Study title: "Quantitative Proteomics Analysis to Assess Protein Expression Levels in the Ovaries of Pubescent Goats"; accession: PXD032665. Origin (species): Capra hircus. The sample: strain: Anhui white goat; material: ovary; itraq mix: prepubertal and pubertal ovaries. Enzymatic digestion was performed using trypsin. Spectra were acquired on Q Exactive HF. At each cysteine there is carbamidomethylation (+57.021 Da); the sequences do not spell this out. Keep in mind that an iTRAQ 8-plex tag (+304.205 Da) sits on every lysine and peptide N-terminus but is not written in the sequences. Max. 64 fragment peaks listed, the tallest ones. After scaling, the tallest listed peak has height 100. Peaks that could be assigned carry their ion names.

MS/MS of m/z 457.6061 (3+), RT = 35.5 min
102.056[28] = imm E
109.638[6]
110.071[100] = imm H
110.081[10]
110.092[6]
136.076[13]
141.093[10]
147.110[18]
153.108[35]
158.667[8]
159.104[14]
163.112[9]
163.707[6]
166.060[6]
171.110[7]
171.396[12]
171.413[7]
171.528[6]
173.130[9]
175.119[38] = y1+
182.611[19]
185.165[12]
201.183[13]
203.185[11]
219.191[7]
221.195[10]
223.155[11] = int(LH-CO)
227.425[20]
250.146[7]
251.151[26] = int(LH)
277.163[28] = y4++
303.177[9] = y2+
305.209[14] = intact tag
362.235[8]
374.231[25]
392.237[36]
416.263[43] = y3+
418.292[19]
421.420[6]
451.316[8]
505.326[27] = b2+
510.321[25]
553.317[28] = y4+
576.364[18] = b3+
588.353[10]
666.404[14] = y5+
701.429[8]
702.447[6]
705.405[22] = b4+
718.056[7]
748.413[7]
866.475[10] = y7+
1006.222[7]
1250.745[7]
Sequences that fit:
1. SLAELHLQR 0.99
Chemical formula: C53[13C]7H103N18[15N]O17 | Calculated mass: 1369.7985 Da | Mass error: -1.4 ppm | Intensity explained: 48% | Measured neutral mass: 1369.796 Da